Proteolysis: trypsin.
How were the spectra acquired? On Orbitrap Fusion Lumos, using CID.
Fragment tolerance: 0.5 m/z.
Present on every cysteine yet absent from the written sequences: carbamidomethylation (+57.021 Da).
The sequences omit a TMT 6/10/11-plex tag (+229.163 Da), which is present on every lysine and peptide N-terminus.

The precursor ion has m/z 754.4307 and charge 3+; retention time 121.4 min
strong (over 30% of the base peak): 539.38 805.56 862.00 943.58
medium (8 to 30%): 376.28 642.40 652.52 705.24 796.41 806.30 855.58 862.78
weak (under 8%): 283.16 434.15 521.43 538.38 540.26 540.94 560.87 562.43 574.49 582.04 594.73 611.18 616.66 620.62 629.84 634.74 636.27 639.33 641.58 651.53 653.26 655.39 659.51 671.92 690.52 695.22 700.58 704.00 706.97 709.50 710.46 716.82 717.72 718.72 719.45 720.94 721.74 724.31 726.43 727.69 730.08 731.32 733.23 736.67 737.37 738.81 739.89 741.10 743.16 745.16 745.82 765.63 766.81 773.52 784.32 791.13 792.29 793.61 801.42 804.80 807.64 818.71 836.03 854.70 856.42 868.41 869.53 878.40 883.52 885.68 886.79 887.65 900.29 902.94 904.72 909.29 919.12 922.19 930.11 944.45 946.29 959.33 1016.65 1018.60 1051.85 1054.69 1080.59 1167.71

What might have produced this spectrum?
ILQAEAPGASAEEIIYK (almost certain, 99%)

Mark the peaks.
862.00 = b15++, 805.56 = b14++, 539.38 = y2, 943.58 = b16++, 652.52 = y3, 855.58 = b6, 376.28 = y1, 796.41 = b14-H2O++, 540.26 = y2 M+1, 765.63 = y4, 1080.59 = b9, 856.42 = b6 M+1, 1167.71 = b10

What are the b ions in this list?
b6, b9, b10, b14, b15 and b16.

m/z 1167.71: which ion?
m/z 1167.71, ion b10, the first 10 residues (ILQAEAPGAS), charge 1+.

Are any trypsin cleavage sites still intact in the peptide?
No missed cleavages.